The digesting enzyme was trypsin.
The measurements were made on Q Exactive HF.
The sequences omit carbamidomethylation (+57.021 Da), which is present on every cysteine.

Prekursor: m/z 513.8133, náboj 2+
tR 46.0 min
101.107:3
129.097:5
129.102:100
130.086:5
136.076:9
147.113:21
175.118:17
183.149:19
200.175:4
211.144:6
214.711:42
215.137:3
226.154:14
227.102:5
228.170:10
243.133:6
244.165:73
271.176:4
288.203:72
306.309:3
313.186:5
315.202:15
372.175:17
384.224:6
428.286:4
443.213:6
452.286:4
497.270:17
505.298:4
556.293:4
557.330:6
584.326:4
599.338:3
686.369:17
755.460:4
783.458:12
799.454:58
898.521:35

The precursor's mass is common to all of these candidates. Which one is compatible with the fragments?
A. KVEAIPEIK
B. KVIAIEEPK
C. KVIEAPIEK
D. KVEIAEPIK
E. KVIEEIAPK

(E)
The number of matched b and y ions is 6 for A, 7 for B, 7 for C, 7 for D and 11 for E.

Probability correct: 99%
Ion assignments: 147.113 [y1 +K], 244.165 [y2 +P], 315.202 [y3 +A], 428.286 [y4 +I], 557.330 [y5 +E], 686.369 [y6 +E], 799.454 [y7 +I], 898.521 [y8 +V], 228.170 [b2 +KV], 599.338 [b5 +IEE], 783.458 [b7 +IA], 129.102 [y1-H2O], 130.086 [y1-NH3], 226.154 [y2-H2O], 211.144 [b2-NH3], 452.286 [b4-H2O], 101.107 [a1], 200.175 [a2], 755.460 [a7], 505.298 [p-NH3(2+)], 215.137 [internal IE-CO], 243.133 [internal IE], 372.175 [internal IEE], 443.213 [internal EEIA]